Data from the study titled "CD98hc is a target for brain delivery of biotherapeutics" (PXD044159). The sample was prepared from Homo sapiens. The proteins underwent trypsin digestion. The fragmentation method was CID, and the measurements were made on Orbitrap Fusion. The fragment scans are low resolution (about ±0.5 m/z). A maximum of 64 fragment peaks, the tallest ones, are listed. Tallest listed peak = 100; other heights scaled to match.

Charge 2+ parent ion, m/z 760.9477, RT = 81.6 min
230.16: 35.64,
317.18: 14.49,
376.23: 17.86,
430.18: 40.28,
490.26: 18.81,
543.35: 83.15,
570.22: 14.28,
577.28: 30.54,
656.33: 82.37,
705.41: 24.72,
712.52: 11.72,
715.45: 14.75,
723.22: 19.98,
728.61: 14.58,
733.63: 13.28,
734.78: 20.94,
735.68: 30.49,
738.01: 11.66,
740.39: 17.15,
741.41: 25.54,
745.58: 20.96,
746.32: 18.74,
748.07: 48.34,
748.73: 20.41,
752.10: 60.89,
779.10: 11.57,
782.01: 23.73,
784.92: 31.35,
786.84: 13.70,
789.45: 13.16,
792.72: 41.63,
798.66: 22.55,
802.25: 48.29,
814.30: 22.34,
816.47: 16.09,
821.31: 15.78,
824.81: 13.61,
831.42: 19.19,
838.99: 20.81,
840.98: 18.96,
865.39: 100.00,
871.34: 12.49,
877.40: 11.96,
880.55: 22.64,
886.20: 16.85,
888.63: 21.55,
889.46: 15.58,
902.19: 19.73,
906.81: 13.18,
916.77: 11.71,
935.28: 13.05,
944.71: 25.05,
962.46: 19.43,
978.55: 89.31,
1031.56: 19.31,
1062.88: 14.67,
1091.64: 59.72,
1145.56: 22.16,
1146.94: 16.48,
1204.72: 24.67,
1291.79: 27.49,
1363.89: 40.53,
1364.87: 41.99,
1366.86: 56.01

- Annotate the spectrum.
  376.23 y1, 490.26 y2, 577.28 y3, 705.41 y4, 865.39 y5, 978.55 y6, 1091.64 y7, 1204.72 y8, 317.18 b1, 430.18 b2, 543.35 b3, 656.33 b4, 816.47 b5, 1031.56 b7, 1145.56 b8, 752.10 parent-H2O^2

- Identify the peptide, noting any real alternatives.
  [+229.1629]-SLLIC[+57.0215]QSNK[+229.1629] (0.99)

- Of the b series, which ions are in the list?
  b1, b2, b3, b4, b5, b7 and b8.